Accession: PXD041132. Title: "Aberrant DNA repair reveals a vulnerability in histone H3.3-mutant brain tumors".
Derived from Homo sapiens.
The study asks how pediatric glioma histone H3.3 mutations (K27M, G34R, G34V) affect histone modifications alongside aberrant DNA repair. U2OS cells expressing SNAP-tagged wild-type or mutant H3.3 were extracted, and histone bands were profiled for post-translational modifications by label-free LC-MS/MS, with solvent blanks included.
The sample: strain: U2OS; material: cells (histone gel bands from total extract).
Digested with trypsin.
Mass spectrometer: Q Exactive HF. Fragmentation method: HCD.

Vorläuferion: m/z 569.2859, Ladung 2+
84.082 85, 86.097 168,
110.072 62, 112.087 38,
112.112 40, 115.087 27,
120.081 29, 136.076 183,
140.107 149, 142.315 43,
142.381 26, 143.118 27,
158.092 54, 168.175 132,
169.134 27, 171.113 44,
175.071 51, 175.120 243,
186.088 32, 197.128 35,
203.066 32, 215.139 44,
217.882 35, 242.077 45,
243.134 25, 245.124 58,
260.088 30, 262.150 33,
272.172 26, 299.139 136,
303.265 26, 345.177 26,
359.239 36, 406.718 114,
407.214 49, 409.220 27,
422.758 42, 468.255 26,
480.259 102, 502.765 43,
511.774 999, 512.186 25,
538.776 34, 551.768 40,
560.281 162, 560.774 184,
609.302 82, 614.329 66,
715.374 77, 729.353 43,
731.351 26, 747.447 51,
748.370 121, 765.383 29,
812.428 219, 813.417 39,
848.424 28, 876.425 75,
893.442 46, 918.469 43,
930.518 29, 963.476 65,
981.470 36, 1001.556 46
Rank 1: DSGIREAFSR, probability 99%
Formula: C47H76N16O17
Explained intensity: 56%
Cleavages seen: 8 of 9
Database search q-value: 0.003
Source protein: Guanine nucleotide-binding protein subunit alpha-12 (GNA12, Q03113)
Taxon: Homo sapiens
Order taken from the database: I4-R5
Ions assigned: 175.12 y1, 262.15 y2, 409.22 y3, 480.26 y4, 609.30 y5, 468.26 y8++, 511.77 y9++, 203.07 b2, 260.09 b3, 729.35 b7, 876.43 b8, 158.09 y1-NH3, 245.12 y2-NH3, 748.37 y6-NH3, 918.47 y8-NH3, 502.77 y9-H2O++, 242.08 b3-H2O, 175.07 a2, 848.42 a8, 560.28 precursor-H2O++, 560.77 precursor-NH3++, 143.12 int GI-CO, 171.11 int GI, 86.10 L/I immonium, 112.09 R-NH3 immonium, 120.08 F immonium